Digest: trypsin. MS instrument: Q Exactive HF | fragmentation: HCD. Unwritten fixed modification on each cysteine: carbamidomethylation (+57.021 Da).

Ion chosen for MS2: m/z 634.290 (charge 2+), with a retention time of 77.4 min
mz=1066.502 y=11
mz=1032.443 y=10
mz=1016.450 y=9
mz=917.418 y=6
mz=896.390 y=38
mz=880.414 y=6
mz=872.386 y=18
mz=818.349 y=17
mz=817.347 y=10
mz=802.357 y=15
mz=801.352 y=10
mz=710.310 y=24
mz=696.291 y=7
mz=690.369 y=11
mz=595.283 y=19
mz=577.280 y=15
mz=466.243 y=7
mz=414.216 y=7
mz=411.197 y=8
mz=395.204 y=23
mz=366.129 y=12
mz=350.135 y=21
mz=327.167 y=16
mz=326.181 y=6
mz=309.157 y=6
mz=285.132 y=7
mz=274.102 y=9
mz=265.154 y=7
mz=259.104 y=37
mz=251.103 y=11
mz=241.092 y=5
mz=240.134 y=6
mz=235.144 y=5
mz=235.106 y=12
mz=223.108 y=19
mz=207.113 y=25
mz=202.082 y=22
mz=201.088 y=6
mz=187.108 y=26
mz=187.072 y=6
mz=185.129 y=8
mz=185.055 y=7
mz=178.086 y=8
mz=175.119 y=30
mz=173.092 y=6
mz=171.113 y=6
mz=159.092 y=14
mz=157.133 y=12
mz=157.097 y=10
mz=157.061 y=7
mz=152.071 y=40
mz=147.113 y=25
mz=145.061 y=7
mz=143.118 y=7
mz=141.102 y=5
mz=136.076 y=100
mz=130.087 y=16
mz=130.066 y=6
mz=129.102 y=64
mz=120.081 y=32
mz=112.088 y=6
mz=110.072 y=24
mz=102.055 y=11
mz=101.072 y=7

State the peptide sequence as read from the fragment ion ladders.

Precursor: m/z 634.290; charge: 2+; neutral mass: 1266.565 Da.

y series from the C-terminal end, starting value H2O + H+ (19.018):
y1 175.119: +156.101 = R
y3 466.243: +291.124 = a gap that may be Q + Y (this step gives no order)
y4 595.283: +129.040 = E
y5 710.310: +115.027 = D
y6 896.390: +186.080 = W
y8 1066.502: +170.112 = a gap that may be A + V, or G + L/I (this step gives no order)
Last y -> MH+ (whole peptide): 201.07 = a gap that may be N + S (this step gives no order)

b ions read from the N-terminal end; the starting point is a proton (1.007):
b2 202.082: +201.075 = a gap that may be N + S (this step gives no order)
b3 259.104: +57.022 = G

Between the cleavages of b 259.104 and y 896.390, by the precursor mass: 113.09 = L/I

That gives <201.075>GLWDE<291.124>R; these steps do not settle the rest. Leu and Ile weigh the same, so both are written L.

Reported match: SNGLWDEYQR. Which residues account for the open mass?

SN accounts for the 201.075 gap (calc. 201.075).
YQ accounts for the 291.124 gap (calc. 291.122).
The peptide's calculated mass is 1266.563 Da.

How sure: 99%
Marked peaks: 175.119 is y1; 466.243 is y3; 595.283 is y4; 710.310 is y5; 896.390 is y6; 1066.502 is y8; 202.082 is b2; 259.104 is b3; 185.055 is b2-NH3; 241.092 is b3-H2O; 101.072 is imm. Q; 102.055 is imm. E; 112.088 is imm. R-NH3; 136.076 is imm. Y; 159.092 is imm. W